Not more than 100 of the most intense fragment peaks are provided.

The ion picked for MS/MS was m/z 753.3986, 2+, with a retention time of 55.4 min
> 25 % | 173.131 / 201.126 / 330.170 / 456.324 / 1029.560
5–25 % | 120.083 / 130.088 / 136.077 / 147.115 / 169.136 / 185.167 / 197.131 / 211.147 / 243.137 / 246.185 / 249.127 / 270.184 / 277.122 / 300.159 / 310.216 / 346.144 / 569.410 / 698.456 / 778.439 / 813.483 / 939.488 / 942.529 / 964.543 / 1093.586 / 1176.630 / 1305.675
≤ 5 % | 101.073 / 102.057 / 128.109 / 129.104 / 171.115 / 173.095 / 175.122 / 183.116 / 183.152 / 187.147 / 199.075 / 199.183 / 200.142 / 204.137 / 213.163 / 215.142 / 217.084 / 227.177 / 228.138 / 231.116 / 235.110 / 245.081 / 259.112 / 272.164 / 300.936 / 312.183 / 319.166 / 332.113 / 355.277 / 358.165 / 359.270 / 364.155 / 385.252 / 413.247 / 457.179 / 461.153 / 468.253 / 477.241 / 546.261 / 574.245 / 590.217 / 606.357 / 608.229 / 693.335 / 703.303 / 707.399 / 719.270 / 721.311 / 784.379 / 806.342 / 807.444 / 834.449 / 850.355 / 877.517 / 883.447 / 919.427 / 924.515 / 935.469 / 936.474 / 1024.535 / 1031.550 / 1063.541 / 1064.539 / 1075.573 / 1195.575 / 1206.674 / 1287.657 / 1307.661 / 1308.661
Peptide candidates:
#1 SIEFSEDELPLVK 0.99
Modified residues: none
Theoretical neutral mass: 1504.7661 Da
Precursor error: +11.0 ppm
Bond coverage: 11 of 12
From protein: Ribosome-binding ATPase YchF (ychF, A0A2R8A441)
Protein positions: 180-192
Organism: Carnobacterium divergens
Observed mass: 1504.783 Da
Ions assigned: 102.057 is E immonium | 120.083 is F immonium | 129.104 is y1-H2O+ | 130.088 is y1-NH3+ | 147.115 is y1+ | 173.131 is a2+ | 183.116 is b2-H2O+ | 183.152 is int. LP-CO | 185.167 is int. LV-CO | 199.075 is int. SE-H2O | 201.126 is b2+ | 211.147 is int. LP | 213.163 is int. LV | 215.142 is int. IE-CO | 217.084 is int. SE | 235.110 is int. FS | 243.137 is int. IE | 245.081 is int. ED | 246.185 is y2+ | 249.127 is int. EF-CO | 259.112 is int. EF-H2O | 277.122 is int. EF | 310.216 is int. PLV | 330.170 is b3+ | 332.113 is int. SED | 346.144 is int. EFS-H2O | 358.165 is int. DEL | 359.270 is y3+ | 364.155 is int. EFS | 456.324 is y4+ | 477.241 is b4+ | 546.261 is b5-H2O+ | 569.410 is y5+ | 698.456 is y6+ | 813.483 is y7+ | 924.515 is y8-H2O+ | 942.529 is y8+ | 1029.560 is y9+ | 1176.630 is y10+ | 1287.657 is y11-H2O+ | 1305.675 is y11+

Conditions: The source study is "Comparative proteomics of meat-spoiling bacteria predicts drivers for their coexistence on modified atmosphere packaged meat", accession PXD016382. The sample: material: bacterial cells; medium: meat simulation medium; time: exponential growth phase. Enzyme: trypsin. Run on Q Exactive HF-X, fragmented with HCD.